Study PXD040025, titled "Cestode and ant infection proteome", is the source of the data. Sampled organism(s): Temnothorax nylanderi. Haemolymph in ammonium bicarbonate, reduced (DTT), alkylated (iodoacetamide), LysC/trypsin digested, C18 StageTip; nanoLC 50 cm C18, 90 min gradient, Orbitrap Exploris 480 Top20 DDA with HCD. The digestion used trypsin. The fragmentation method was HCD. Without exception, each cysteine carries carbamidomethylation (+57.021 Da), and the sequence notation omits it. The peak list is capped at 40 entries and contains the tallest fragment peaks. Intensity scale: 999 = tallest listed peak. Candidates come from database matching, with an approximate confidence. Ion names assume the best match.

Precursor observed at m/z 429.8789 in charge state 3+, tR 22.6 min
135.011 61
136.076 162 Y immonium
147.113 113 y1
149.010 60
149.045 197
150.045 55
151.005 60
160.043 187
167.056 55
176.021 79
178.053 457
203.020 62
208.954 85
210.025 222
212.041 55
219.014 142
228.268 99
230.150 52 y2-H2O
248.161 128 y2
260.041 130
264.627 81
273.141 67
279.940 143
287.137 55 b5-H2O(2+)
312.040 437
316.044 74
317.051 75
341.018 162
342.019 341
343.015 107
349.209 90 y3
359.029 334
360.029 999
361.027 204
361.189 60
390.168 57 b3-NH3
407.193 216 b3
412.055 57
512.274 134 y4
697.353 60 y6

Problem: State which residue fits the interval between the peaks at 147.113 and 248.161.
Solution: They sit 101.048 apart, and that matches threonine (T) (residue mass 101.048).

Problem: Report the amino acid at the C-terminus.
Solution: Lysine, i.e. K.

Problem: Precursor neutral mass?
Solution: Take the m/z, subtract 1.00728, multiply what remains by 3, and you get 1286.615 Da.

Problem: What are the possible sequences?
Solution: KYDPSGQYTTK (0.99)